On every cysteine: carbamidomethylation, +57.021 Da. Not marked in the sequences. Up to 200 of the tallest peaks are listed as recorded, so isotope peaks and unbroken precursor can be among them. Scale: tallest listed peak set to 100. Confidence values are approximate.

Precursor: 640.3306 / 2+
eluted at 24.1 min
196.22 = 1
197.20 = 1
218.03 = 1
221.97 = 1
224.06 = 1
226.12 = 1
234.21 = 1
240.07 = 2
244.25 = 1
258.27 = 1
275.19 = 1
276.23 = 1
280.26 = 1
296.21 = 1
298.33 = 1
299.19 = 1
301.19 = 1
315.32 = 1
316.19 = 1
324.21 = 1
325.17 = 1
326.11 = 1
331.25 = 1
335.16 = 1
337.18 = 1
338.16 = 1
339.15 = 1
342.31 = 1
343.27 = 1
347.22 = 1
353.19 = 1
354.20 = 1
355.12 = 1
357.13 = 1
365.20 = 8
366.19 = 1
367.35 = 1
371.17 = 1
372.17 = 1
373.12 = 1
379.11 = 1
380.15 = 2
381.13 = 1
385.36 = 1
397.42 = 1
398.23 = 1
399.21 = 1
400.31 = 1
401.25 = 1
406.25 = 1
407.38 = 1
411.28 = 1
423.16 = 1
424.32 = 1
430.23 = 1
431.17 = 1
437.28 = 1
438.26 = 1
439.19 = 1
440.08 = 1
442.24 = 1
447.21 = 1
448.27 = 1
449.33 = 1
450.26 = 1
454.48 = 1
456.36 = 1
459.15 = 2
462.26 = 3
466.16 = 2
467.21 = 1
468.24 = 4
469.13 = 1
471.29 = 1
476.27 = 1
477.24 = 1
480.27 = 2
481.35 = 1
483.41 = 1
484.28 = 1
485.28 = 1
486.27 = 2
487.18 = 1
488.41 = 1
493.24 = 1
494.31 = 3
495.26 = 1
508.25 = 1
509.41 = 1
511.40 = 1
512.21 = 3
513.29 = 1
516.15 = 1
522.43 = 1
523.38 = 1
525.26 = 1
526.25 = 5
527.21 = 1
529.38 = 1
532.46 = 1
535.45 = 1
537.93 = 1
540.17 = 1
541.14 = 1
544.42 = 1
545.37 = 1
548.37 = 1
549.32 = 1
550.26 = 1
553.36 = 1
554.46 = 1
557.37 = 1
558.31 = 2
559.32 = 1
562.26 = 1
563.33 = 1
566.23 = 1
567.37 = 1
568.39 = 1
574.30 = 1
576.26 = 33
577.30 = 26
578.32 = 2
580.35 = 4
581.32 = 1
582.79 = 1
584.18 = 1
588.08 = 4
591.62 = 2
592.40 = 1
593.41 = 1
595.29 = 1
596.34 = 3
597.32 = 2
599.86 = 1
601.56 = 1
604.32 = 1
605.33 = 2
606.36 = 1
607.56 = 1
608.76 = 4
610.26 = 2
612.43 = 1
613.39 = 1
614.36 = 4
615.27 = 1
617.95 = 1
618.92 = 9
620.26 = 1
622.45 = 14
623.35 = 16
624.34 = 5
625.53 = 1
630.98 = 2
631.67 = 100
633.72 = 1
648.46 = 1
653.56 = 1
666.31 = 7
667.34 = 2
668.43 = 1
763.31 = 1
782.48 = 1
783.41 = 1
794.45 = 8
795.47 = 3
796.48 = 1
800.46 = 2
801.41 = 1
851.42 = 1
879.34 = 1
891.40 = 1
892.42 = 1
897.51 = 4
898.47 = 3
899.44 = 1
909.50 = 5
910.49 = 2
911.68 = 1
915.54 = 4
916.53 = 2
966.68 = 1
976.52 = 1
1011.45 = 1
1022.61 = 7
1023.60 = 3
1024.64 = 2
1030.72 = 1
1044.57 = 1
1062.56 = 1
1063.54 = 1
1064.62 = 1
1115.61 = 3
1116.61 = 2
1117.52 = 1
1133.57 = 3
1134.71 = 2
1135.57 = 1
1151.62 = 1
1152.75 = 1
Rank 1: EKLDKGEDFAK
How sure: high
Close rivals: none in contention
PTMs: none; Error: +0.8 ppm; Intensity explained: 49%; Bonds covered: 7 of 10; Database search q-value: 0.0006; Protein: Foldase protein PrsA (prsA, A0A7V9Z672); Residues: 154-164; Protein's organism: Thermaerobacillus caldiproteolyticus; Neutral mass: 1278.647 Da
Fragment ions:
* 240.07 = b2-18
* 365.20 = y3
* 366.19 = y3 M+1
* 462.26 = y4-18
* 468.24 = b4-18
* 469.13 = b4-18 M+1
* 480.27 = y4
* 481.35 = y4 M+1
* 486.27 = b4
* 487.18 = b4 M+1
* 576.26 = y10^2+
* 596.34 = b5-18
* 614.36 = b5
* 615.27 = b5 M+1
* 631.67 = precursor-18^2+
* 666.31 = y6
* 667.34 = y6 M+1
* 794.45 = y7
* 795.47 = y7 M+1
* 897.51 = b8-18
* 909.50 = y8
* 910.49 = y8 M+1
* 915.54 = b8
* 916.53 = b8 M+1
* 1022.61 = y9
* 1023.60 = y9 M+1
* 1115.61 = b10-18
* 1116.61 = b10-18 M+1

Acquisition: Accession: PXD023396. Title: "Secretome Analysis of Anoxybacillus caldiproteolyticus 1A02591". The material is from Thermaerobacillus caldiproteolyticus. Sample conditions: strain: 1A02591; material: culture supernatant (secretome); medium: casein medium (0.3% casein, 0.2% yeast extract, artificial seawater, pH 7.5); time: 12 h growth at 55°C; extract: TCA/acetone precipitated proteins, trypsin digest; genome: JAEILW000000000. Proteins were proteolysed with trypsin. Fragmentation: CID; instrument: LTQ Orbitrap Elite. MS2 resolution: low (0.5 m/z tolerance).